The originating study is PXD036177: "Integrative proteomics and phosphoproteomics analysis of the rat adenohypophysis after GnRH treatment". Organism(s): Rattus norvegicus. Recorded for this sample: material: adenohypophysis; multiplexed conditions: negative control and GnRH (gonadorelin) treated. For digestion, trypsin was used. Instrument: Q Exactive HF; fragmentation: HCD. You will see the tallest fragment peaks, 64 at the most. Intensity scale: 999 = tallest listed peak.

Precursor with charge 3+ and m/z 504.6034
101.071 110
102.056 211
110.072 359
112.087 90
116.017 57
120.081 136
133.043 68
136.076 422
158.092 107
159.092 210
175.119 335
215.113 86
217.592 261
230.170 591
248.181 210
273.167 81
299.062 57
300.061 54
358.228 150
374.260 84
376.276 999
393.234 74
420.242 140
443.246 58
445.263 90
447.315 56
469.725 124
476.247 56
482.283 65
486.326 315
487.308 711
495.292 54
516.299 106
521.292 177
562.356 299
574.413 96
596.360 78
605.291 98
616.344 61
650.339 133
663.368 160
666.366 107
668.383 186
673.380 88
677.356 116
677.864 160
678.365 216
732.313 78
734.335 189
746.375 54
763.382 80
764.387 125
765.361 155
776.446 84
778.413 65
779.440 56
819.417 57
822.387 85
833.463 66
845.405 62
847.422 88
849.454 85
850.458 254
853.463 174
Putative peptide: [+229.1629]-QYEDGQWK[+229.1629] (0.99)
Mods: a TMT 6/10/11-plex tag on the N-terminus and a TMT 6/10/11-plex tag on K8 | Calculated mass: 1510.7822 Da | Error: +4.1 ppm | Explained intensity: 36% | Backbone bonds with an ion: 7 of 7 | Source protein: Myosin phosphatase Rho-interacting protein (Mprip, Q9ERE6) | Position in protein: 401-408 | Protein's organism: Rattus norvegicus | Order not shown by the fragments: none
Peak identities:
mz,ion
376.276,y1
562.356,y2
358.228,b1
521.292,b2
650.339,b3
765.361,b4
822.387,b5
273.167,y2-NH3^2
673.380,y3-NH3
101.071,Q immonium
102.056,E immonium
136.076,Y immonium
159.092,W immonium
230.170,tag ion